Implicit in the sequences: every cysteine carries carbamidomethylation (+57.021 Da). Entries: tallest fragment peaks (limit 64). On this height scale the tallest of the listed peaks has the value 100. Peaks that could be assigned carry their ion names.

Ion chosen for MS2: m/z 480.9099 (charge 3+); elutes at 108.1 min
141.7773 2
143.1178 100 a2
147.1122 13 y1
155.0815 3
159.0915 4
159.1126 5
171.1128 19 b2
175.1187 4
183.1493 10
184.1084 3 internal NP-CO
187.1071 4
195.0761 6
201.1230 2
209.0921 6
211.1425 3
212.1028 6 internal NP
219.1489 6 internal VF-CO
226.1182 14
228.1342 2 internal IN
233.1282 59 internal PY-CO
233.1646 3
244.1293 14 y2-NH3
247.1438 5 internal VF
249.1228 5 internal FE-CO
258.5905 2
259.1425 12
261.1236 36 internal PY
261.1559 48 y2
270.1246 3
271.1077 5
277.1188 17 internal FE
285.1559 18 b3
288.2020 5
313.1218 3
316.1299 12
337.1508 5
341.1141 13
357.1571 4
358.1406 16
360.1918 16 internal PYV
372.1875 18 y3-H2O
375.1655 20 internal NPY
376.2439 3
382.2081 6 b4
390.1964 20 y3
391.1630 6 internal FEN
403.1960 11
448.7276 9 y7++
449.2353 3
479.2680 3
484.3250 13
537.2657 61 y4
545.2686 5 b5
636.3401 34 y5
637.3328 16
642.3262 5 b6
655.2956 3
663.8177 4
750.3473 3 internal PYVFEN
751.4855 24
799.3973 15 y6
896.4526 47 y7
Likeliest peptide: GINPYPYVFENK (confident, 99%)
PTMs: none; Calculated monoisotopic mass: 1439.7085 Da; Cleavages seen: 10 of 11; Organism: Bdellovibrio bacteriovorus

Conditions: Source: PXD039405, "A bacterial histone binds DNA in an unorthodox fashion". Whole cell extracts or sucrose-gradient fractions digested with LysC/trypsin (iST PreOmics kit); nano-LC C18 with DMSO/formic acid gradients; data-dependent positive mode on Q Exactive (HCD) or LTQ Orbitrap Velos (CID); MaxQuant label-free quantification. The sample: organism: Bdellovibrio bacteriovorus; material: cells; extract: whole cell extract; method: Q Exactive, HCD, 120 min gradient. The protein sample was treated with trypsin for digestion. Peptides were fragmented with HCD.